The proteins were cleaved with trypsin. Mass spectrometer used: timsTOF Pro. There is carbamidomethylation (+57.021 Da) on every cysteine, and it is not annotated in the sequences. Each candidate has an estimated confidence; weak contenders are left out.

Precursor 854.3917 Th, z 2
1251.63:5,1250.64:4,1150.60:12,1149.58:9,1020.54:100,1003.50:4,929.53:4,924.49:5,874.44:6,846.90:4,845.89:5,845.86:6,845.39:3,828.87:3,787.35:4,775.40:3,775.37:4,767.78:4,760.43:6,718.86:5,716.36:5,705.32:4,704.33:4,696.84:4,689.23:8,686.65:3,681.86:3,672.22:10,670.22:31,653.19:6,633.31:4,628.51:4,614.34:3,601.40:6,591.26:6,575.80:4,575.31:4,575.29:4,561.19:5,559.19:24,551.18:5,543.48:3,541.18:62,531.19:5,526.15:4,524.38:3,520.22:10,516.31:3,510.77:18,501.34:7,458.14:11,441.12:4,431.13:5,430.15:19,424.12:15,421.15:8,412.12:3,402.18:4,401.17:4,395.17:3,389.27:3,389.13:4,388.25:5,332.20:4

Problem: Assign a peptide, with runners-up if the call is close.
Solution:
* CQ[Ammonia-loss]WTEPYCVIAAVK (probable, 90%)

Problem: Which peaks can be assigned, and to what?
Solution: y4 (388.25), int PYC (421.15), a3 (430.15), b3-NH3 (441.12), b3 (458.14), y5 (501.34), y9^2 (510.77), int PYCV (520.22), b4-H2O (541.18), b4 (559.19), y10^2 (575.31), b5-H2O (670.22), int PYCVIA (704.33), y12^2 (718.86), y7 (760.43), parent-H2O^2 (845.39), parent-NH3^2 (845.89), y9 (1020.54), y10 (1149.58), y11 (1250.64)

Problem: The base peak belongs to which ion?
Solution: m/z 1020.54: y9, the last 9 residues (PYCVIAAVK), charge 1+.

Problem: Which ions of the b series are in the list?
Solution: b3 and b4.

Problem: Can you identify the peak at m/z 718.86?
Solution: The ion at m/z 718.86 is y12^2, corresponding to the last 12 residues (WTEPYCVIAAVK), charge 2+.

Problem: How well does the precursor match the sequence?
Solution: Calculation gives m/z 854.3971, hence an error of -6.3 ppm.